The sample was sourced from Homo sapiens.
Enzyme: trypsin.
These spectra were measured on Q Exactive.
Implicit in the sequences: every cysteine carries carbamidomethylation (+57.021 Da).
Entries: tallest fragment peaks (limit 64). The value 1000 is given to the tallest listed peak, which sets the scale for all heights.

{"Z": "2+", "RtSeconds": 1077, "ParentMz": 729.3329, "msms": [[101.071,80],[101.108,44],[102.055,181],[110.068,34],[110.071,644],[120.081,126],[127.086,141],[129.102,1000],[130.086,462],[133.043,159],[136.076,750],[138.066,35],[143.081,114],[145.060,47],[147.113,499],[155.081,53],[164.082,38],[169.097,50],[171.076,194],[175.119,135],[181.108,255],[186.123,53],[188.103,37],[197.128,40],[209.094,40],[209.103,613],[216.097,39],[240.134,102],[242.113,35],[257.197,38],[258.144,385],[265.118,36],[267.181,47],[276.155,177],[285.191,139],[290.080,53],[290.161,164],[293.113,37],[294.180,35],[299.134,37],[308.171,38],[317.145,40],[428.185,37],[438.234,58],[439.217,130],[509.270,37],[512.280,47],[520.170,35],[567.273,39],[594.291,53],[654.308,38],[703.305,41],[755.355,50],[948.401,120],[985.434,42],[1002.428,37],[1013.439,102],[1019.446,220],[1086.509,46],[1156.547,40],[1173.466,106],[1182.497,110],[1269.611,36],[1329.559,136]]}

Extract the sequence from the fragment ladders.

The 2+ precursor ion, m/z 729.3329, has neutral mass 1456.651 Da.

Reading the y ions from the C-terminus, with water plus a proton (19.018) as the start:
y1 147.113: +128.095 = K
y2 276.155: +129.042 = E
y3 439.217: +163.062 = Y
y(n) 567.273: +128.056 = a mass that would fit Q, or A + G
y(n) 654.308: +87.035 = S
y(n) 755.355: +101.047 = T
y(n) 1013.439: +258.084 = perhaps E + E
y(n) 1173.466: +160.027 = C(+57.02)
y(n) 1329.559: +156.093 = a mass that would fit R, or G + V
From the end of the y ladder to the whole peptide (MH+): 128.10 = K

b ions, from the N-terminus, starting at a proton (1.007):
b2 186.123: +185.116 = a mass that would fit G + K
b3 285.191: +99.068 = V
b(n) 703.305: +418.114 = a gap, not read here
b(n) 948.401: +245.096 = a mass that would fit M + N
b(n) 1019.446: +71.045 = A
b(n) 1182.497: +163.051 = Y
Step from the last b ion to MH+ less water: 257.15 = a mass that would fit E + K, or R + T

b 186.123 plus y 1329.559 differs from the neutral mass plus two protons by 57.02 = G
b 948.401 plus y 567.273 differs from the neutral mass plus two protons by 57.01 = G

Combined: KGVC<258.084>TSGAYEK. These steps give only the mass of each gap.

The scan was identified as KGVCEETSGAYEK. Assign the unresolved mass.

Gap 258.084 -> EE (258.085)
Calculated mass 1456.650 Da; observed 1456.651 Da.

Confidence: very high
Ion assignments: y1 = 147.113 | y2 = 276.155 | y3 = 439.217 | y5 = 567.273 | y6 = 654.308 | y7 = 755.355 | y9 = 1013.439 | y10 = 1173.466 | y12 = 1329.559 | b2 = 186.123 | b3 = 285.191 | b6 = 703.305 | b9 = 948.401 | b10 = 1019.446 | b11 = 1182.497 | y1-H2O = 129.102 | y1-NH3 = 130.086 | y2-H2O = 258.144 | b2-NH3 = 169.097 | b3-H2O = 267.181 | a1 = 101.108 | a3 = 257.197 | internal SG = 145.060 | internal SGA = 216.097 | internal YE-CO = 265.118 | internal CE = 290.080 | internal YE = 293.113 | internal TSGA = 317.145 | internal CEET = 520.170 | imm E = 102.055 | imm C(cam) = 133.043 | imm Y = 136.076